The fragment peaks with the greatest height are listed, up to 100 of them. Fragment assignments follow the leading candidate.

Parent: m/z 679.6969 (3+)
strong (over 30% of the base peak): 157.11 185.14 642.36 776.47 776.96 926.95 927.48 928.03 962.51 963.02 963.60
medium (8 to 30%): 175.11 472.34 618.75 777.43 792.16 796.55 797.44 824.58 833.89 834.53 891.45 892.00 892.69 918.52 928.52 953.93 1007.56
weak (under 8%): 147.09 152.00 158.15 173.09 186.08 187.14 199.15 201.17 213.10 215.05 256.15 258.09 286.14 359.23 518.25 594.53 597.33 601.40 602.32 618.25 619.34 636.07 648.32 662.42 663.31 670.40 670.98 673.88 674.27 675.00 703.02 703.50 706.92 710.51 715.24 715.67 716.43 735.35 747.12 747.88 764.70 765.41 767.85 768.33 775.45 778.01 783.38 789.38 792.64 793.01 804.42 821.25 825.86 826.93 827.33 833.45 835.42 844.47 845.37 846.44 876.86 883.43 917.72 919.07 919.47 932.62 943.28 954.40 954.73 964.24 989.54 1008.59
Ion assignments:
175.11 y1
359.23 y3
472.34 y4
601.40 y5
844.47 y7
1007.56 y8
776.47 y12^2
833.89 y13^2
891.45 y14^2
927.48 y15^2
618.75 y15^3
962.51 y16^2
642.36 y16^3
185.14 b2
256.15 b3
789.38 b7
157.11 a2 or y1-18
953.93 y16-18^2 or y16-17^2
1008.59 y8 iso1
Candidate sequences:
1. LAADDFRLKYENELALR: 99%
PTMs: none | Molecular formula: C91H145N25O28 | Calculated monoisotopic mass: 2036.0691 Da | Error: -0.1 ppm | Matched intensity: 38% | Backbone bonds with an ion: 12 of 16 | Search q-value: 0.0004 | Stretches of unproven order: F6-R7, L8-K9, E11-N12, A15-L16

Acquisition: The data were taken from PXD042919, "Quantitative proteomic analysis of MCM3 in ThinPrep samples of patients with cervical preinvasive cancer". Organism of origin: Homo sapiens. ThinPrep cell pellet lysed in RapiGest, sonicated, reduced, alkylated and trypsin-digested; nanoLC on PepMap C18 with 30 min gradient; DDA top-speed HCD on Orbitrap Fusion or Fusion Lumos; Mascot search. Sample conditions: material: cervical cytology cells (ThinPrep liquid-based sample); method: Orbitrap Fusion Lumos, DDA. Peptides were generated by digestion with trypsin. Low-resolution MS/MS; allow 0.5 m/z on fragment masses.